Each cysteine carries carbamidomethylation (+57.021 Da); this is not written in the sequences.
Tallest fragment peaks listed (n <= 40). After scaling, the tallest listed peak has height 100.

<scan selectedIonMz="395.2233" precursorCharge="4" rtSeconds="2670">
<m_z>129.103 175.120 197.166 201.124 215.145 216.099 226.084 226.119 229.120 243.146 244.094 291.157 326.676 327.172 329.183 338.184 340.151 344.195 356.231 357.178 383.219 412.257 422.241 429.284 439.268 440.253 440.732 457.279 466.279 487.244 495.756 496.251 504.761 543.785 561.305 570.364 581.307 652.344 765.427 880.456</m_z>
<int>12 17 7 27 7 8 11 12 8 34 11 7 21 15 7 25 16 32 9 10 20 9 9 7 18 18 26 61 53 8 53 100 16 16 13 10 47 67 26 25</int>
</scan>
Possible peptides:
1. KNTLLQDLADKYR [99%]
Modifications: none | Molecular formula: C69H116N20O22 | Monoisotopic mass: 1576.8573 Da | Error: +4.3 ppm | Source protein: E3 ubiquitin-protein ligase RNF135 (RNF135, Q8IUD6) | Species: Homo sapiens | Stretches of unproven order: K1-N2
Labelled peaks:
m/z 175.120: y1
m/z 338.184: y2
m/z 466.279: y3
m/z 581.307: y4
m/z 291.157: y4(2+)
m/z 652.344: y5
m/z 326.676: y5(2+)
m/z 765.427: y6
m/z 383.219: y6(2+)
m/z 880.456: y7
m/z 440.732: y7(2+)
m/z 504.761: y8(2+)
m/z 561.305: y9(2+)
m/z 243.146: b2
m/z 344.195: b3
m/z 457.279: b4
m/z 570.364: b5
m/z 495.756: y8-18(2+)
m/z 496.251: y8-17(2+)
m/z 226.119: b2-17
m/z 327.172: b3-17
m/z 439.268: b4-18
m/z 440.253: b4-17
m/z 429.284: a4
m/z 201.124: internal-DL-28
m/z 216.099: internal-NT
m/z 229.120: internal-DL
m/z 244.094: internal-QD
m/z 329.183: internal-NTL
m/z 357.178: internal-LQD

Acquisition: In terms of species, the sample is from Homo sapiens. The proteins had been digested by trypsin. MS2 fragmentation method: HCD.